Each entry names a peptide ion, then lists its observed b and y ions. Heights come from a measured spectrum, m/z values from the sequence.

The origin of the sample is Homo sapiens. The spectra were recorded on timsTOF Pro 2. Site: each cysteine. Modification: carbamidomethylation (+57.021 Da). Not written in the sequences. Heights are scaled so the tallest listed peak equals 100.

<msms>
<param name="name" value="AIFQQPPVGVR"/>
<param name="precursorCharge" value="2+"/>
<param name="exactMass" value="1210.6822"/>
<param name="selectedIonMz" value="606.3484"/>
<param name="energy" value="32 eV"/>
<peaks>
<Peak m_z="624.383" ab="100" label="y6"/>
<Peak m_z="588.314" ab="99" label="b5"/>
<Peak m_z="880.500" ab="64" label="y8"/>
<Peak m_z="752.441" ab="51" label="y7"/>
<Peak m_z="460.255" ab="46" label="b4"/>
<Peak m_z="527.330" ab="42" label="y5"/>
<Peak m_z="1027.568" ab="33" label="y9"/>
<Peak m_z="881.488" ab="32" label="b8"/>
</peaks>
</msms>

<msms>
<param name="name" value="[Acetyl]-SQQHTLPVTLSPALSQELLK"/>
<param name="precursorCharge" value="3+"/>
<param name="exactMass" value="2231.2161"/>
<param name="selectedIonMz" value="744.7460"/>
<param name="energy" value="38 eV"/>
<peaks>
<Peak m_z="737.358" ab="100" label="b6"/>
<Peak m_z="260.197" ab="67" label="y2"/>
<Peak m_z="998.588" ab="67" label="y9"/>
<Peak m_z="630.382" ab="61" label="y5"/>
<Peak m_z="717.414" ab="60" label="y6"/>
<Peak m_z="467.243" ab="56" label="b8^2+"/>
<Peak m_z="574.309" ab="55" label="b10^2+"/>
<Peak m_z="933.479" ab="53" label="b8"/>
<Peak m_z="417.709" ab="50" label="b7^2+"/>
<Peak m_z="543.314" ab="49" label="y10^2+"/>
<Peak m_z="617.825" ab="48" label="b11^2+"/>
<Peak m_z="624.274" ab="44" label="b5"/>
<Peak m_z="517.767" ab="43" label="b9^2+"/>
<Peak m_z="502.324" ab="43" label="y4"/>
<Peak m_z="499.798" ab="41" label="y9^2+"/>
<Peak m_z="1085.620" ab="41" label="y10"/>
<Peak m_z="1034.526" ab="40" label="b9"/>
<Peak m_z="666.351" ab="37" label="b12^2+"/>
<Peak m_z="523.226" ab="33" label="b4"/>
<Peak m_z="834.410" ab="29" label="b7"/>
<Peak m_z="901.535" ab="28" label="y8"/>
<Peak m_z="1147.611" ab="28" label="b10"/>
<Peak m_z="1234.643" ab="22" label="b11"/>
<Peak m_z="830.498" ab="11" label="y7"/>
</peaks>
</msms>

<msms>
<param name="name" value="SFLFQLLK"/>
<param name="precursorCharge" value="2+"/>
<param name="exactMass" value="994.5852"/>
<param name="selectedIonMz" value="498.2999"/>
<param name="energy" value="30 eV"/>
<peaks>
<Peak m_z="761.492" ab="100" label="y6"/>
<Peak m_z="373.281" ab="77" label="y3"/>
<Peak m_z="648.408" ab="72" label="y5"/>
<Peak m_z="235.108" ab="61" label="b2"/>
<Peak m_z="501.340" ab="45" label="y4"/>
</peaks>
</msms>

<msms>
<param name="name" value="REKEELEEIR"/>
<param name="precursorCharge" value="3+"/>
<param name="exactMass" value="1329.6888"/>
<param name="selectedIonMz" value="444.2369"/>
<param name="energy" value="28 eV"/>
<peaks>
<Peak m_z="546.288" ab="100" label="y4"/>
<Peak m_z="543.289" ab="68" label="b4"/>
<Peak m_z="288.203" ab="57" label="y2"/>
<Peak m_z="788.415" ab="54" label="y6"/>
<Peak m_z="393.211" ab="49" label="b6^2+"/>
<Peak m_z="417.246" ab="46" label="y3"/>
<Peak m_z="336.669" ab="45" label="b5^2+"/>
<Peak m_z="785.415" ab="42" label="b6"/>
<Peak m_z="523.280" ab="37" label="y8^2+"/>
<Peak m_z="672.331" ab="32" label="b5"/>
<Peak m_z="414.246" ab="28" label="b3"/>
<Peak m_z="659.372" ab="28" label="y5"/>
<Peak m_z="914.458" ab="25" label="b7"/>
<Peak m_z="272.148" ab="20" label="b4^2+"/>
<Peak m_z="286.151" ab="11" label="b2"/>
</peaks>
</msms>

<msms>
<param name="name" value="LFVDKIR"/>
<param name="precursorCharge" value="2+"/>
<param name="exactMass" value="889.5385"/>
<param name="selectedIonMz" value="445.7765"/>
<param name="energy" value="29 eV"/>
<peaks>
<Peak m_z="630.393" ab="100" label="y5"/>
<Peak m_z="531.325" ab="85" label="y4"/>
<Peak m_z="777.462" ab="73" label="y6"/>
<Peak m_z="261.160" ab="39" label="b2"/>
<Peak m_z="416.298" ab="38" label="y3"/>
<Peak m_z="603.350" ab="30" label="b5"/>
<Peak m_z="716.434" ab="18" label="b6"/>
</peaks>
</msms>

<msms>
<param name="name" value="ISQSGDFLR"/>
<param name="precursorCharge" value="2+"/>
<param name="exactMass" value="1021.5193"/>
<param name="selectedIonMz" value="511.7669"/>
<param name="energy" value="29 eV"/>
<peaks>
<Peak m_z="694.352" ab="100" label="y6"/>
<Peak m_z="909.442" ab="95" label="y8"/>
<Peak m_z="822.410" ab="82" label="y7"/>
<Peak m_z="416.214" ab="64" label="b4"/>
<Peak m_z="550.298" ab="60" label="y4"/>
<Peak m_z="435.271" ab="41" label="y3"/>
<Peak m_z="607.320" ab="39" label="y5"/>
</peaks>
</msms>

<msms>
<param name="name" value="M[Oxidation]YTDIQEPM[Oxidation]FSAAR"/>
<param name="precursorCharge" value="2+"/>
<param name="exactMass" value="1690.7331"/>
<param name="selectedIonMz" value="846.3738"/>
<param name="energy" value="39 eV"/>
<peaks>
<Peak m_z="640.265" ab="100" label="b5"/>
<Peak m_z="1052.483" ab="91" label="y9"/>
<Peak m_z="897.366" ab="76" label="b7"/>
<Peak m_z="924.424" ab="73" label="y8"/>
<Peak m_z="795.382" ab="62" label="y7"/>
</peaks>
</msms>

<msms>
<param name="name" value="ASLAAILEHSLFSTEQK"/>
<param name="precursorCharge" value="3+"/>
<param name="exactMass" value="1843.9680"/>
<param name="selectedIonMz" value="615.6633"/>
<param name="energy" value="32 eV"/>
<peaks>
<Peak m_z="659.836" ab="100" label="y11^2+"/>
<Peak m_z="603.293" ab="76" label="y10^2+"/>
<Peak m_z="787.415" ab="71" label="y14^2+"/>
<Peak m_z="739.362" ab="58" label="y6"/>
<Peak m_z="887.473" ab="51" label="y16^2+"/>
<Peak m_z="939.478" ab="48" label="y8"/>
<Peak m_z="404.214" ab="46" label="y3"/>
<Peak m_z="751.896" ab="43" label="y13^2+"/>
<Peak m_z="843.957" ab="17" label="y15^2+"/>
</peaks>
</msms>

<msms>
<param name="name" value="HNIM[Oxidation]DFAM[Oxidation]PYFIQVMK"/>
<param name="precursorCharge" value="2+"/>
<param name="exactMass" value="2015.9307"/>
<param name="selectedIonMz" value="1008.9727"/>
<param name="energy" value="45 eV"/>
<peaks>
<Peak m_z="618.364" ab="100" label="y5"/>
<Peak m_z="774.324" ab="82" label="b6"/>
<Peak m_z="1243.621" ab="76" label="y10"/>
<Peak m_z="1390.690" ab="60" label="y11"/>
<Peak m_z="505.280" ab="51" label="y4"/>
<Peak m_z="1172.584" ab="42" label="y9"/>
<Peak m_z="845.361" ab="27" label="b7"/>
<Peak m_z="992.396" ab="27" label="b8"/>
<Peak m_z="627.255" ab="26" label="b5"/>
</peaks>
</msms>

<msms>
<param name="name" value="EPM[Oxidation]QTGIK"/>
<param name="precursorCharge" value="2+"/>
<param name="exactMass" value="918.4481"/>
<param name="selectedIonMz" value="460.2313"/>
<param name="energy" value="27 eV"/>
<peaks>
<Peak m_z="546.325" ab="100" label="y5"/>
<Peak m_z="693.360" ab="72" label="y6"/>
<Peak m_z="418.266" ab="58" label="y4"/>
<Peak m_z="790.413" ab="35" label="y7"/>
<Peak m_z="660.266" ab="30" label="b6"/>
<Peak m_z="317.218" ab="26" label="y3"/>
</peaks>
</msms>

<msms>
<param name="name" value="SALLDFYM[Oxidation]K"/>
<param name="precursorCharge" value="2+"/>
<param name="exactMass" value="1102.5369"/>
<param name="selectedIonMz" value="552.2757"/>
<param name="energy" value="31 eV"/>
<peaks>
<Peak m_z="719.307" ab="100" label="y5"/>
<Peak m_z="832.391" ab="48" label="y6"/>
<Peak m_z="945.475" ab="47" label="y7"/>
<Peak m_z="457.212" ab="45" label="y3"/>
<Peak m_z="604.280" ab="39" label="y4"/>
<Peak m_z="294.148" ab="27" label="y2"/>
</peaks>
</msms>

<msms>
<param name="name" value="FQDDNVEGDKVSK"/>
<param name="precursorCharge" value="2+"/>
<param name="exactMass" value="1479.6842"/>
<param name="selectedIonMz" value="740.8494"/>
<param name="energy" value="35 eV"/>
<peaks>
<Peak m_z="506.188" ab="100" label="b4"/>
<Peak m_z="276.134" ab="90" label="b2"/>
<Peak m_z="719.299" ab="78" label="b6"/>
<Peak m_z="633.357" ab="77" label="y6"/>
<Peak m_z="848.342" ab="75" label="b7"/>
<Peak m_z="861.468" ab="75" label="y8"/>
<Peak m_z="391.161" ab="72" label="b3"/>
<Peak m_z="1148.485" ab="72" label="b10"/>
<Peak m_z="1090.537" ab="63" label="y10"/>
<Peak m_z="762.399" ab="52" label="y7"/>
<Peak m_z="1020.391" ab="51" label="b9"/>
<Peak m_z="975.511" ab="44" label="y9"/>
<Peak m_z="1205.564" ab="20" label="y11"/>
</peaks>
</msms>

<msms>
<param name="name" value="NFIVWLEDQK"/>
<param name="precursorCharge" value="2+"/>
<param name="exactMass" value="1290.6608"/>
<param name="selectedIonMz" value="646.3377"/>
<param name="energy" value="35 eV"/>
<peaks>
<Peak m_z="818.404" ab="100" label="y6"/>
<Peak m_z="375.203" ab="76" label="b3"/>
<Peak m_z="917.473" ab="69" label="y7"/>
<Peak m_z="262.119" ab="58" label="b2"/>
<Peak m_z="1030.557" ab="55" label="y8"/>
<Peak m_z="632.325" ab="45" label="y5"/>
<Peak m_z="474.271" ab="44" label="b4"/>
<Peak m_z="390.198" ab="39" label="y3"/>
<Peak m_z="519.241" ab="36" label="y4"/>
<Peak m_z="660.350" ab="19" label="b5"/>
<Peak m_z="773.434" ab="4" label="b6"/>
</peaks>
</msms>

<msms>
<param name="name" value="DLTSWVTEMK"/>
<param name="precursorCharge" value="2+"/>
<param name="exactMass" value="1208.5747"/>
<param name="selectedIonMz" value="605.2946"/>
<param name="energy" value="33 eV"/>
<peaks>
<Peak m_z="607.312" ab="100" label="y5"/>
<Peak m_z="407.196" ab="57" label="y3"/>
<Peak m_z="229.118" ab="55" label="b2"/>
<Peak m_z="880.423" ab="55" label="y7"/>
<Peak m_z="981.471" ab="48" label="y8"/>
<Peak m_z="330.166" ab="45" label="b3"/>
<Peak m_z="793.391" ab="35" label="y6"/>
<Peak m_z="603.277" ab="22" label="b5"/>
<Peak m_z="278.153" ab="22" label="y2"/>
<Peak m_z="508.244" ab="17" label="y4"/>
</peaks>
</msms>